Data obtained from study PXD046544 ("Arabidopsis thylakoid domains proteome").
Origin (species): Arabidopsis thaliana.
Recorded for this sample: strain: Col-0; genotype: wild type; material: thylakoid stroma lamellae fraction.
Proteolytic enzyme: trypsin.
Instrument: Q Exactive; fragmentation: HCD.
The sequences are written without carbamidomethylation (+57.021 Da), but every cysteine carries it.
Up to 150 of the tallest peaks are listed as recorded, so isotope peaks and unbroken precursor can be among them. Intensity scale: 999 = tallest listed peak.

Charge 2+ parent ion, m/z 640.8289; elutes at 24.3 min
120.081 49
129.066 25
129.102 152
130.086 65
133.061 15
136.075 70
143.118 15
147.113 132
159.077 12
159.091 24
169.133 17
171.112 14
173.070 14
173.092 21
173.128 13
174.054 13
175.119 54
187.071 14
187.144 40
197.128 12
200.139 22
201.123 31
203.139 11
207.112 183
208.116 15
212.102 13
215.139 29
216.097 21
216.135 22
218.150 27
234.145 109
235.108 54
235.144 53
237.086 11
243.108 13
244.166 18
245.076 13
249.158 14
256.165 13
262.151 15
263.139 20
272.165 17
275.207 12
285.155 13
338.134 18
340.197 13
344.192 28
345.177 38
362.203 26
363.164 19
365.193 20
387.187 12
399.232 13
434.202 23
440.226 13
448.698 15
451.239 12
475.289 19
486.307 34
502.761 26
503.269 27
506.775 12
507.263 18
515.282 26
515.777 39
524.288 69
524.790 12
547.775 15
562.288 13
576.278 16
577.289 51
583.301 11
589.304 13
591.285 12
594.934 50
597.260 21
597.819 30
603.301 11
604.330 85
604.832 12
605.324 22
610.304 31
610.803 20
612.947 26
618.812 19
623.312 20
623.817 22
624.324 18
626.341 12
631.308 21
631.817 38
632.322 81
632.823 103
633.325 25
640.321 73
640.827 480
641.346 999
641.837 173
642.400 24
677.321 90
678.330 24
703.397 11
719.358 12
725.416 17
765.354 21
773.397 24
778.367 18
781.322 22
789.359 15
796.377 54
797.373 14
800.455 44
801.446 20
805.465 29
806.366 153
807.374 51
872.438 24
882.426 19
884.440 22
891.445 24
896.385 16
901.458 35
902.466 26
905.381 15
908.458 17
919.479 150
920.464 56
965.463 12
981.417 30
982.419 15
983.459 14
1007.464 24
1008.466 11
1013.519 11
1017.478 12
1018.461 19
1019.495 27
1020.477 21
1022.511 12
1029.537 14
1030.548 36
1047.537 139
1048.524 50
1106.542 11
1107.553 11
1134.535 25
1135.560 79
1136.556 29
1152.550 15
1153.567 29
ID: [+27.9949]-RLTYDEIQSK, probability 85%
Mods: formylation on the N-terminus
Molecular formula: C55H89N15O20
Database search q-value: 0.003
Peak labels:
129.102 y1-H2O
130.086 y1-NH3
136.075 immonium Y
147.113 y1
216.135 y2-H2O
234.145 y2
344.192 y3-H2O
345.177 y3-NH3
362.203 y3
399.232 b3
475.289 y4
562.288 b4
604.330 y5
631.817 precursor-H2O 2+
632.322 precursor-NH3 2+
632.823 precursor-NH3 2+ isotope
633.325 precursor-NH3 2+ 2nd isotope
640.827 precursor 2+
677.321 b5
678.330 b5 isotope
719.358 y6
778.367 a6
806.366 b6
807.374 b6 isotope
882.426 y7
965.463 y8-H2O
983.459 y8
1106.542 a9
1107.553 a9 isotope
1134.535 b9